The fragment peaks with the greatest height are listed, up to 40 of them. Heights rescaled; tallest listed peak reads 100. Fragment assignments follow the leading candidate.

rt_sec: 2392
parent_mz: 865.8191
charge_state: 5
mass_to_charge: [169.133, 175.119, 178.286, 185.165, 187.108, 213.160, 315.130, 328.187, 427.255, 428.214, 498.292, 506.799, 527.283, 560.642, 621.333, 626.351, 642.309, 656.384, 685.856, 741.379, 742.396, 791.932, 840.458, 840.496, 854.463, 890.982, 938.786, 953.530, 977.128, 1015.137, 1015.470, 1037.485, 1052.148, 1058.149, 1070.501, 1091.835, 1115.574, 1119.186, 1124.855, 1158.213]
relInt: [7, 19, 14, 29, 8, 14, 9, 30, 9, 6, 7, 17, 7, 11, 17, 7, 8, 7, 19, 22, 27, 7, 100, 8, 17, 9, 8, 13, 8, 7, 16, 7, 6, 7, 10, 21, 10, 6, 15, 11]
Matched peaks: y1+ = 175.12, a2+ = 185.17, b2+ = 213.16, internal-AQD = 315.13, b3+ = 328.19, b4+ = 427.26, internal-AQDL = 428.21, b5+ = 498.29, y8++ = 506.80, y15+++ = 560.64, y11++ = 621.33, b6+ = 626.35, y5+ = 656.38, y12++ = 685.86, b7+ = 741.38, y13++ = 742.40, y14++ = 791.93, y15++ = 840.46, b8+ = 854.46, y16++ = 890.98, b9+ = 953.53, y27+++ = 1015.14, y27+++ 13C = 1015.47, y28+++ = 1058.15, y29+++ = 1091.84, y30+++ = 1124.86
Best hit: LVDVAQDLVVTEDDC[+57.0215]GTHEGIM[+15.9949]MTPVIEGGDVKEPLRDR, 50%; else LVDVAQDLVVTEDDC[+57.0215]GTHEGIMM[+15.9949]TPVIEGGDVKEPLRDR, 45%
From protein: DNA-directed RNA polymerase subunit beta' (rpoC, P0A8T8); Residues: 800-838; Protein's organism: Escherichia coli; Observed mass: 4324.059 Da

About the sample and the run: This sample is of Escherichia coli origin. Conditions of this sample: run type: fraction series; strain: K12; material: affinity pull-down eluate from cell lysate; genotype: SPA-tagged nusG; treatment: anti-FLAG pull-down, bait NusG; extract: sulfo-SDA crosslinked tryptic peptides, peptide size exclusion fraction; fraction: SEC fraction 05. Proteolytic enzyme: trypsin. MS/MS acquired on Orbitrap Fusion Lumos.